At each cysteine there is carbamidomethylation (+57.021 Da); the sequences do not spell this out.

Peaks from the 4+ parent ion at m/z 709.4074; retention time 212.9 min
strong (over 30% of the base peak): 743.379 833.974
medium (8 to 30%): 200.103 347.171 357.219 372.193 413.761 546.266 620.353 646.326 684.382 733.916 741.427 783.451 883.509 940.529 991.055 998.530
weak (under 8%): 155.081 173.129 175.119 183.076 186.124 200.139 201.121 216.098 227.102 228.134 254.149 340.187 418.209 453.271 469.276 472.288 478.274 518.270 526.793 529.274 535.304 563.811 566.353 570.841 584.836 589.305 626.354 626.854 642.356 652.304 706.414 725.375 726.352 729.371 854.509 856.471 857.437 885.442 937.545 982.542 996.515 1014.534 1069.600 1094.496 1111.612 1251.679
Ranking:
1. (ac)-SKRDIVLTNVTVVQLLRQPCPVTR, firm, 98%
From protein: Glyceraldehyde-3-phosphate dehydrogenase, testis-specific (GAPDHS, O14556); Residues whose order the peaks leave open: S1-D4, L16-R17, P19-C20, P21-T23
Matched peaks: 173.129 = VT-CO internal, 175.119 = y1, 201.121 = VT internal, 216.098 = TN internal, 228.134 = y4-NH3++, 469.276 = b8-H2O++, 472.288 = y4, 526.793 = b9-NH3++, 529.274 = b4, 535.304 = b9++, 563.811 = y9++, 584.836 = b10++, 620.353 = y10++, 626.354 = b11-H2O++, 626.854 = b11-NH3++, 642.356 = b5, 684.382 = y11++, 729.371 = y6, 733.916 = y12++, 741.427 = b6, 783.451 = y13++, 833.974 = y14++, 854.509 = b7, 857.437 = y7, 883.509 = y15++, 937.545 = b8-H2O, 940.529 = y16++, 982.542 = y17-NH3++, 991.055 = y17++, 1069.600 = b9

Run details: organism=Homo sapiens. Sample conditions: material: ejaculated spermatozoa. Peptides were generated by digestion with trypsin. The fragmentation method was HCD.